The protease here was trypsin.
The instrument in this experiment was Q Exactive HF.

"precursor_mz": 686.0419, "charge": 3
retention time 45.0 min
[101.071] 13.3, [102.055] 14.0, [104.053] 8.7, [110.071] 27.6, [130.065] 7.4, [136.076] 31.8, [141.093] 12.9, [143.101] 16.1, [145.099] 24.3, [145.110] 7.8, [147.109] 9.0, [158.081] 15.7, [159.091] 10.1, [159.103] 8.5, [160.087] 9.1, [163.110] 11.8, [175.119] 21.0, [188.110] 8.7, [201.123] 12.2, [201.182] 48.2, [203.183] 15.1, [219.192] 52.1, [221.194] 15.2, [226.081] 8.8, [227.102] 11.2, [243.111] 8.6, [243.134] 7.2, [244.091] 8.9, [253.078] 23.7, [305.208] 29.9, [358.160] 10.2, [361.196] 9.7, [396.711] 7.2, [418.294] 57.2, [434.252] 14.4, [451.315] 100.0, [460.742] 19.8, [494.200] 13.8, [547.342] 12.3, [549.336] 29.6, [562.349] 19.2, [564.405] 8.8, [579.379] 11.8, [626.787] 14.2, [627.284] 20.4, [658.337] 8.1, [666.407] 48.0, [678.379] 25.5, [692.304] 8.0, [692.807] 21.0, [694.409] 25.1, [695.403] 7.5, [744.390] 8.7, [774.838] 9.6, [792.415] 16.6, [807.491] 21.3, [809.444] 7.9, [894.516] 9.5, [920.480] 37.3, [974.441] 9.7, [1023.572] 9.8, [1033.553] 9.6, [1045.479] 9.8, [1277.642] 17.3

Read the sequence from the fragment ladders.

For precursor m/z 686.0419 and charge 3+: neutral mass 2055.104 Da.

Starting from water plus a proton (19.018), the y series reads from the C-terminus:
y1 451.315: +432.297 = K(+304.21)
y2 579.379: +128.064 = Q
y3 666.407: +87.028 = S
y5 894.516: +228.109 = possibly D + L/I, or E + V, or M + P
y6 1023.572: +129.056 = E
Taking the last y ion from MH+ leaves 1032.54 = residues left unassigned

The b-ion series, read from the N-terminus, with a start of 1.007 (one proton):
b1 418.294: +417.287 = L/I with the terminal +304.21
b2 549.336: +131.042 = M
b3 678.379: +129.043 = E
b4 792.415: +114.036 = N
b5 920.480: +128.065 = Q
b6 1033.553: +113.073 = L/I
b8 1277.642: +244.089 = possibly D + E, or M(+15.99) + P

Given the precursor mass, the b ion at 1277.642 and the y ion at 894.516 break bonds that are 115.04 apart: D
Given the precursor mass, the b ion at 1277.642 and the y ion at 666.407 break bonds that are 113.07 apart: L/I

The peptide assignment is (itraq8)-LMENQLEDLSQK(itraq8), for which the calculated mass is 2055.113 Da. The ladders do not distinguish L from I.

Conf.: near certain, 99%
Explained peaks:
451.315 y1
418.294 b1
666.407 y3
920.480 b5
549.336 b2
678.379 b3
562.349 y2-NH3
1277.642 b8
792.415 b4
102.055 immonium E
101.071 immonium Q
579.379 y2
358.160 internal-LED
1023.572 y6
1033.553 b6
894.516 y5
104.053 immonium M